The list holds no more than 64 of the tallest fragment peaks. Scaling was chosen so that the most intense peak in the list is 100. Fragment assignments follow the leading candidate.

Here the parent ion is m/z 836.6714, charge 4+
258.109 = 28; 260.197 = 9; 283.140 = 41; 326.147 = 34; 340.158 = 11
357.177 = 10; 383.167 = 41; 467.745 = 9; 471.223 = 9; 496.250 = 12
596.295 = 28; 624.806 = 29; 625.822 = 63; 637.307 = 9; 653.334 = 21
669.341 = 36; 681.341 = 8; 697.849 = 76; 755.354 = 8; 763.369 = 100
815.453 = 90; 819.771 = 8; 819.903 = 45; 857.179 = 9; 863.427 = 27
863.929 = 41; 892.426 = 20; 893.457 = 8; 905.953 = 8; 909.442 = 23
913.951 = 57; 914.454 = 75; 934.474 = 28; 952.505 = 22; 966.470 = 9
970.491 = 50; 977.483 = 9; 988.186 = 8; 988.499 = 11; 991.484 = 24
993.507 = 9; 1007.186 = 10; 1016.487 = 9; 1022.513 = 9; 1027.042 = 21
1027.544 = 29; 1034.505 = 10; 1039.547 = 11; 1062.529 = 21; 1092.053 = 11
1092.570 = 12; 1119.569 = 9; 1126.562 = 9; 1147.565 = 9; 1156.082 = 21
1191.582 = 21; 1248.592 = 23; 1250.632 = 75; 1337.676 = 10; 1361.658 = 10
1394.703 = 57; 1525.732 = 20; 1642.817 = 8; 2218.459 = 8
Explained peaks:
260.197,y2 +LK
815.453,y7
952.505,y8 +H
1039.547,y9 +S
1250.632,y11 +PN
625.822,y11^2
1337.676,y12 +S
669.341,y12^2
1394.703,y13 +G
697.849,y13^2
1525.732,y14 +M
763.369,y14^2
819.903,y15^2 +I
863.427,y16^2 +S
913.951,y17^2 +T
970.491,y18^2 +L
1027.042,y19^2 +I
326.147,b3 +[Carbamyl]-GPQ
383.167,b4 +G
1034.505,b12
1022.513,y9-NH3
1016.487,b12-H2O
258.109,int. QE
283.140,int. PQG
357.177,int. VQE
471.223,int. NVQE
863.929,y16^2 M+1
914.454,y17^2 M+1
1027.544,y19^2 M+1
What it could be:
* [Carbamyl]-GPQGPGGGGINVQEILTSIMGSPNSHPSEELLK: 99%
Precursor error: +1.5 ppm; Backbone bonds with an ion: 16 of 32; Source protein: Serine/threonine-protein phosphatase 1 regulatory subunit 10 (PPP1R10, Q96QC0); Neutral mass: 3342.656 Da

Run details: In terms of species, the sample is from Homo sapiens. Recorded for this sample: strain: U2OS; extract: His10-SUMO-2 conjugate purification (denaturing). Enzymatic digestion was performed using trypsin. Which fragmentation method? HCD.